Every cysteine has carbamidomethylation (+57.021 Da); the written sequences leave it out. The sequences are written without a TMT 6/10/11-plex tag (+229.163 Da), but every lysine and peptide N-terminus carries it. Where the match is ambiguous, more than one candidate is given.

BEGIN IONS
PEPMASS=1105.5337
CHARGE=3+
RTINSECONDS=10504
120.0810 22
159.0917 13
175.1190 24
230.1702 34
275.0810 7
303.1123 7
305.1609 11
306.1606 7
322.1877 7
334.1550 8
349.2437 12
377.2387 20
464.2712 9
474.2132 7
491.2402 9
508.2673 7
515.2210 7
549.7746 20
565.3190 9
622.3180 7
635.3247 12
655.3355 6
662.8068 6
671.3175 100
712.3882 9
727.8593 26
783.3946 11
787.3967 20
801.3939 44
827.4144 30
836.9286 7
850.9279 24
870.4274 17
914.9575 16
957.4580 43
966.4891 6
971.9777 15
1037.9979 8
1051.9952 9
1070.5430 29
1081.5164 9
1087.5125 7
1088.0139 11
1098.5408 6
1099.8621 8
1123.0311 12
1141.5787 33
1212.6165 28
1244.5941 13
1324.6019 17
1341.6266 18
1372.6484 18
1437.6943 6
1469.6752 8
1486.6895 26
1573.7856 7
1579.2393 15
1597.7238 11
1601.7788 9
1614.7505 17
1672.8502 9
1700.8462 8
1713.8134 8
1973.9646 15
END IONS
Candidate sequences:
- FSTFDRDQDLFVQNCAALSSGAFWFR | confident, 99%
Molecular formula: C148[13C]4H217N38[15N]O43S | Calculated mass: 3313.5818 Da | Matched intensity: 92% | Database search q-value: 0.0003 | Species: Homo sapiens
Peak labels: 175.1190: y1, 322.1877: y2, 508.2673: y3, 655.3355: y4, 783.3946: y6, 870.4274: y7, 957.4580: y8, 1070.5430: y9, 1141.5787: y10, 1212.6165: y11, 1372.6484: y12, 1486.6895: y13, 1614.7505: y14, 1713.8134: y15, 1973.9646: y17, 1244.5941: y21++, 1469.6752: y25++, 377.2387: b1, 464.2712: b2, 565.3190: b3, 712.3882: b4, 827.4144: b5, 1098.5408: b7, 549.7746: b7++, 1341.6266: b9, 671.3175: b9++, 727.8593: b10++, 1601.7788: b11, 801.3939: b11++, 1700.8462: b12, 850.9279: b12++, 914.9575: b13++, 971.9777: b14++, 1051.9952: b15++, 1087.5125: b16++, 1123.0311: b17++, 305.1609: y2-NH3, 491.2402: y3-NH3, 1597.7238: y14-NH3, 966.4891: b6-NH3, 1081.5164: b7-NH3, 1324.6019: b9-NH3, 662.8068: b9-NH3++, 1437.6943: b10-NH3, 349.2437: a1, 1573.7856: a11, 1672.8502: a12, 1099.8621: parent-NH3+++, 275.0810: internal NC, 303.1123: internal CAA, 306.1606: internal FW-CO, 334.1550: internal FW, 515.2210: internal DRDQ, 120.0810: imm. F, 159.0917: imm. W, 230.1702: tag ion, 1088.0139: b16++ M+1

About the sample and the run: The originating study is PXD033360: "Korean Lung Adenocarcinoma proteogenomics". Sampled organism(s): Homo sapiens. Digestion: trypsin. Acquisition: HCD on Q Exactive.